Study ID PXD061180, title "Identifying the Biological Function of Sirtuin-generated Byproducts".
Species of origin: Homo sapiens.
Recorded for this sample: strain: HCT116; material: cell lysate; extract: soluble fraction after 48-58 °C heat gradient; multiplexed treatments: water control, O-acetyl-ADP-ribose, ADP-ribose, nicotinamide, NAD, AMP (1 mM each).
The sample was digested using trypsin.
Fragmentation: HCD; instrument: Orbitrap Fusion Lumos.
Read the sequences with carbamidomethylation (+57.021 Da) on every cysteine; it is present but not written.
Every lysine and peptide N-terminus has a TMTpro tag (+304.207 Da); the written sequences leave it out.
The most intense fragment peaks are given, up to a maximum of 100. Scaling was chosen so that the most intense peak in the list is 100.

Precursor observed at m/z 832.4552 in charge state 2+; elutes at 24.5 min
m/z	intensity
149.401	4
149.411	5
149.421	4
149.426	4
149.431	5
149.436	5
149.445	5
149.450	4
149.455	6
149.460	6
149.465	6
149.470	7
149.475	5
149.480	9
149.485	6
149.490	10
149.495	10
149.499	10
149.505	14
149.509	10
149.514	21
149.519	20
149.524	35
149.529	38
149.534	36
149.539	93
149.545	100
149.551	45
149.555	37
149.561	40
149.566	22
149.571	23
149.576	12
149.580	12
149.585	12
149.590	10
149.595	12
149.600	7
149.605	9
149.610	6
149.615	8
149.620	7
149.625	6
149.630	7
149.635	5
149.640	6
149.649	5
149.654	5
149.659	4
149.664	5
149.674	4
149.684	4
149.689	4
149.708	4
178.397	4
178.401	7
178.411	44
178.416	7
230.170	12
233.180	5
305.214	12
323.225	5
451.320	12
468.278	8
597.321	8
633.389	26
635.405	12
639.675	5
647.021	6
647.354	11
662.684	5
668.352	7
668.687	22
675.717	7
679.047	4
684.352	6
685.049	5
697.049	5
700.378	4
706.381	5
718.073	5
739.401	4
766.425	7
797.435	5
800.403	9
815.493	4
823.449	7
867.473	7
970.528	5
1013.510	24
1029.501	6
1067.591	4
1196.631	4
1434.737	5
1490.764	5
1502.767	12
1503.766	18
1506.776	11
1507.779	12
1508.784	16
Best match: YESLTDP(ox)SK
Confidence in the match: tentative
Neutral mass: 1662.896 Da
Labelled peaks:
  305.214 cleaved tag
  451.320 y1
  468.278 b1
  597.321 b2
  633.389 y3-H2O
  684.352 b3
  766.425 y4
  797.435 b4
  823.449 parent-H2O++
  867.473 y5
  1013.510 b6
  1067.591 y7
  1196.631 y8